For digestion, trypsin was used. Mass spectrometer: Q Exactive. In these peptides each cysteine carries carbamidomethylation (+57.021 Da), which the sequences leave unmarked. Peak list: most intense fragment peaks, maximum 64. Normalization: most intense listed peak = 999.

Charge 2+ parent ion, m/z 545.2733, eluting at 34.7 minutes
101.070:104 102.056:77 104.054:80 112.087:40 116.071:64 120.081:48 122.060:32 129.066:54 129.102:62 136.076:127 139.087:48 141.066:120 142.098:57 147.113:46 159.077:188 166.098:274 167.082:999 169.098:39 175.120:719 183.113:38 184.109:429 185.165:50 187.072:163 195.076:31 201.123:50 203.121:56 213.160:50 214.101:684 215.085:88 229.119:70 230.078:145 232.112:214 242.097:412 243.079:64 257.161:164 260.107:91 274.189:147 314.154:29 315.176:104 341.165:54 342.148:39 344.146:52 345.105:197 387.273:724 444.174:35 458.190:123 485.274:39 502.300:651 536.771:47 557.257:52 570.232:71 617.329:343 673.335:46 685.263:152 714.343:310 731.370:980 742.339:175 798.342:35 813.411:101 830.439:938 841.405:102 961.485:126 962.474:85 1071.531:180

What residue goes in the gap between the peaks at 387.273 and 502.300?
Delta = 115.027; match: aspartate (D) (residue mass 115.027).

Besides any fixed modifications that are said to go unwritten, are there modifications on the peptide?
Negative.

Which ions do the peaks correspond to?
175.120: y(1) +R, 274.189: y(2) +V, 387.273: y(3) +L, 502.300: y(4) +D, 617.329: y(5) +D, 731.370: y(6) +N, 830.439: y(7) +V, 961.485: y(8) +M, 260.107: b(2) +QM, 257.161: y(2)-NH3, 485.274: y(4)-NH3, 714.343: y(6)-NH3, 813.411: y(7)-NH3, 242.097: b(2)-H2O, 243.079: b(2)-NH3, 341.165: b(3)-H2O, 342.148: b(3)-NH3, 570.232: b(5)-H2O, 685.263: b(6)-H2O, 798.342: b(7)-H2O, 101.070: a(1), 232.112: a(2), 185.165: internal-LV-CO, 201.123: internal-DL-CO, 213.160: internal-LV, 229.119: internal-DL, 230.078: internal-ND, 344.146: internal-DDL, 345.105: internal-NDD, 444.174: internal-VNDD, 458.190: internal-NDDL, 104.054: Imm-M, 112.087: Imm-R-NH3

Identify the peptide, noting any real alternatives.
QMVNDDLVR [0.99]

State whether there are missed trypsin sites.
Missed sites: 0.

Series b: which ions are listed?
b2.

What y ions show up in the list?
y1, y2, y3, y4, y5, y6, y7 and y8.